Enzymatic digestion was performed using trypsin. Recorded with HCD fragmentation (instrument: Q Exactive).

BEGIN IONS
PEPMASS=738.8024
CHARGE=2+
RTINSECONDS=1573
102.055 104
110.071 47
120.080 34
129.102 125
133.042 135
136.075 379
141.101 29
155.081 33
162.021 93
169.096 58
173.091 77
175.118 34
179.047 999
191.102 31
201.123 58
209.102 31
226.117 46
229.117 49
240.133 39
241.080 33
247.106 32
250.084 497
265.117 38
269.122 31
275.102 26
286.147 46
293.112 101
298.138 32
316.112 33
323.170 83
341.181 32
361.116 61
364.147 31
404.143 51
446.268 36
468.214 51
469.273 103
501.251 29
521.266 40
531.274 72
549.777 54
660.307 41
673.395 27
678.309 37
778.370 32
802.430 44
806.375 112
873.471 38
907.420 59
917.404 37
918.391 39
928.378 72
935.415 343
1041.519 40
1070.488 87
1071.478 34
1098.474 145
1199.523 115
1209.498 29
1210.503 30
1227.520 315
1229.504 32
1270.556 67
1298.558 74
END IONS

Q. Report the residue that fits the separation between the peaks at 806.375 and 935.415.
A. Difference 129.040, in line with glutamate (E) (residue mass 129.043).

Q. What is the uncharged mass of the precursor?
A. Subtract 1.00728 from the m/z and multiply the result by 2: 1475.590 Da.

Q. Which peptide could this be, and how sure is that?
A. ERFGSTQEYEAC(cam), secure, 99%

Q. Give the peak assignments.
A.
m/z 179.047: y(1) +C(cam)
m/z 250.084: y(2) +A
m/z 286.147: b(2) +ER
m/z 678.309: b(6)
m/z 806.375: b(7) +Q
m/z 935.415: b(8) +E
m/z 468.214: b(8)^2
m/z 1098.474: b(9) +Y
m/z 1227.520: b(10) +E
m/z 1298.558: b(11) +A
m/z 361.116: y(3)-H2O
m/z 269.122: b(2)-NH3
m/z 660.307: b(6)-H2O
m/z 917.404: b(8)-H2O
m/z 918.391: b(8)-NH3
m/z 1209.498: b(10)-H2O
m/z 1210.503: b(10)-NH3
m/z 102.055: a(1)
m/z 907.420: a(8)
m/z 1070.488: a(9)
m/z 1199.523: a(10)
m/z 1270.556: a(11)
m/z 265.117: int EY-CO
m/z 275.102: int EY-H2O
m/z 293.112: int EY
m/z 364.147: int YEA
m/z 120.080: imm. F
m/z 133.042: imm. C(cam)
m/z 136.075: imm. Y

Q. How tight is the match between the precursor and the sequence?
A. The deviation from the calculated m/z of 738.8066 is -5.7 ppm.